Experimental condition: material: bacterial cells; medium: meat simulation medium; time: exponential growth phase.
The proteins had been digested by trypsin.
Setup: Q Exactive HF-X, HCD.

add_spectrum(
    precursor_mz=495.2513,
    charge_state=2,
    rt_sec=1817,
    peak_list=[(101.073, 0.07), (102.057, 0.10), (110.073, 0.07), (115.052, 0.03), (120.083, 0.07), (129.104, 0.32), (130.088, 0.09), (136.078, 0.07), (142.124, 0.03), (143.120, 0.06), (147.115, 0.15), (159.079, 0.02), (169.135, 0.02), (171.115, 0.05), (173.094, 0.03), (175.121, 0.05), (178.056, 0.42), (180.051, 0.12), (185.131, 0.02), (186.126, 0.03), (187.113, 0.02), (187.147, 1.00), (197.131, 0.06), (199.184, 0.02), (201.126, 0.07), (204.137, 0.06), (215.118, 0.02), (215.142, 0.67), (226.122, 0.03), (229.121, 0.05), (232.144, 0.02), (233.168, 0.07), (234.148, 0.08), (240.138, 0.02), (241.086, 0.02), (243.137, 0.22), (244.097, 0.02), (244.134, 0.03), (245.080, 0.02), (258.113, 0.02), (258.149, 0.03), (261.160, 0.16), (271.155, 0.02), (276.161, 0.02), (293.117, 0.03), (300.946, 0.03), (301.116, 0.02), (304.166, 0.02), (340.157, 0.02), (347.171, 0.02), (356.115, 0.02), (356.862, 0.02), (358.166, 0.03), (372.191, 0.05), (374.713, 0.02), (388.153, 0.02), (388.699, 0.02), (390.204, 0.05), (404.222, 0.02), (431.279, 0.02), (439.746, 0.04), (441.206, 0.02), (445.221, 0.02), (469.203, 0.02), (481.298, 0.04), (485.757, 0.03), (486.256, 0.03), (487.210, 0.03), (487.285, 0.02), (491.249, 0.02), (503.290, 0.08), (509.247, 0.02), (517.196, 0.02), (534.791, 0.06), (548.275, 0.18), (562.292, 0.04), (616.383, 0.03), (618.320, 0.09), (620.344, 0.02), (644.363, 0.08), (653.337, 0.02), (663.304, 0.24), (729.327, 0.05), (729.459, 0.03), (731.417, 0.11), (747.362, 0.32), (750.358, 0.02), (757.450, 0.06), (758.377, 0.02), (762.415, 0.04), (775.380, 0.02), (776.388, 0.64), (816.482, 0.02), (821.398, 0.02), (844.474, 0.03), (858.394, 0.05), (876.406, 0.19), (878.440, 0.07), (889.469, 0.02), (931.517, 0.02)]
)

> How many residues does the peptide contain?
Length: 8 residues.

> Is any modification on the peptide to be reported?
No, nothing to report.

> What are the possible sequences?
LEEDLENK (prob. 0.99)

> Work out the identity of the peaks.
215.142,a2
747.362,y6
129.104,y1-H2O
243.137,b2
876.406,y7
261.160,y2
147.115,y1
102.057,immonium E
130.088,y1-NH3
618.320,y5
503.290,y4
390.204,y3
372.191,y3-H2O
858.394,y7-H2O
358.166,EDL internal
244.134,y2-NH3
487.210,b4
340.157,EDL-H2O internal
469.203,b4-H2O

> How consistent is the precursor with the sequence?
theoretical_mz=495.2429; error=+16.9 ppm.

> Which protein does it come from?
ABC-F family ATP-binding cassette domain-containing protein (RAK27_17765, A0AAW9KBI4, Carnobacterium maltaromaticum), residues 613 to 620.

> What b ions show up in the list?
b2 and b4.

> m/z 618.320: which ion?
m/z 618.320 is assigned as y5, that is, the last 5 residues (DLENK), charge 1+.